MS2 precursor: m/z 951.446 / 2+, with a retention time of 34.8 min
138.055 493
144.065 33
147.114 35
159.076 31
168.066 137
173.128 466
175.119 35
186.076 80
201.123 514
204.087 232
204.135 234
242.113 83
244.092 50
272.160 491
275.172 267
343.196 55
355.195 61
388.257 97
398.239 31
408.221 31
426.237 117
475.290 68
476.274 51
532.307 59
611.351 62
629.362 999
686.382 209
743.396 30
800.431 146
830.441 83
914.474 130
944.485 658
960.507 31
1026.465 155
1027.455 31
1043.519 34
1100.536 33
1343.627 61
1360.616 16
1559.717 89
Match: SLAASEDQE(cam)NGNPGSLAGK
How sure: about even, 45%
Competing matches: SLAASED(cam)QENGNPGSLAGK - less likely, 25%
Positional isomers that this scan does not fully resolve.
Labelled peaks for the first candidate: [(147.114, "y1"), (159.076, "int. AS"), (173.128, "a2"), (201.123, "b2"), (204.135, "y2"), (242.113, "int. PGS"), (244.092, "int. DQ"), (272.160, "b3"), (275.172, "y3"), (343.196, "b4"), (388.257, "y4"), (426.237, "int. PGSLA"), (475.290, "y5"), (532.307, "y6"), (611.351, "y7-H2O"), (629.362, "y7"), (743.396, "y8"), (800.431, "y9"), (914.474, "y10"), (1100.536, "y11"), (1343.627, "y13"), (1559.717, "y15")]

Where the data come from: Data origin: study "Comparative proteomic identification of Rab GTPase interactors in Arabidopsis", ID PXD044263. Material from Arabidopsis thaliana was analysed. Recorded for this sample: strain: Col-0; material: roots; treatment: naphthyl acetic acid; dose: 5 µM; time: 3 days after treatment (17 days growth); medium: 0.3x Murashige and Skoog, 1% sucrose, liquid; extract: anti-GFP co-immunoprecipitation of crosslinked microsomes. Proteins were subjected to digestion with trypsin. Acquisition was done on Q Exactive.